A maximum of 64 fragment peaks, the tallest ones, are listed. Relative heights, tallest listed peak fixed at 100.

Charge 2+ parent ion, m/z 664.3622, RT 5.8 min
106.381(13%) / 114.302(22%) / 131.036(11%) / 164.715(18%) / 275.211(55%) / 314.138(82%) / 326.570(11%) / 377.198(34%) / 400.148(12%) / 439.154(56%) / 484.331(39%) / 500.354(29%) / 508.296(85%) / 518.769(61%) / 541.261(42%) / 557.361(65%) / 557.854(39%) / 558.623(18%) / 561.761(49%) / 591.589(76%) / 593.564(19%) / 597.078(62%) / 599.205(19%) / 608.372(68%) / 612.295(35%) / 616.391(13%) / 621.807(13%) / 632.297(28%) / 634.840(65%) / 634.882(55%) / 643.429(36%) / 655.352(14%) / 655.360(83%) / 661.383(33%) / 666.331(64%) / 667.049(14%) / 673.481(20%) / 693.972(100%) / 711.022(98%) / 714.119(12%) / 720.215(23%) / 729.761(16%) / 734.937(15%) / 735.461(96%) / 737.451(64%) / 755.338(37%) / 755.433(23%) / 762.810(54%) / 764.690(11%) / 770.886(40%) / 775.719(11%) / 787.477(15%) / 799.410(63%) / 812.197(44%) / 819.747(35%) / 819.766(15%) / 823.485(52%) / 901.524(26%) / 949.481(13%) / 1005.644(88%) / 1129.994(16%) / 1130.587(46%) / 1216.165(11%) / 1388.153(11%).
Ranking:
1. PTDINATDPKKK | very likely
Modified residues: none | Molecular formula: C57H98N16O20 | Explained intensity: 15% | Bonds covered: 6 of 11 | Source protein: All-trans-retinol dehydrogenase [NAD(+)] ADH4 (Adh4, Q9QYY9) | Position in protein: 48-59 | Species: Mus musculus | Neutral mass: 1326.710 Da | Residues whose order the peaks leave open: P1-D3, T7-D8, P9-K10
Ions assigned:
y2+: 275.21
b3+: 314.14
y4+: 500.35
b5+: 541.26
b6+: 612.30
p-H2O++: 655.36
y7+: 787.48
y8+: 901.52

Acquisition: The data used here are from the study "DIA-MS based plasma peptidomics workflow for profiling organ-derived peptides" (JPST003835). Source species: Mus musculus. The peptides under study were measured in the absence of a protease digestion step. Instrument = timsTOF HT.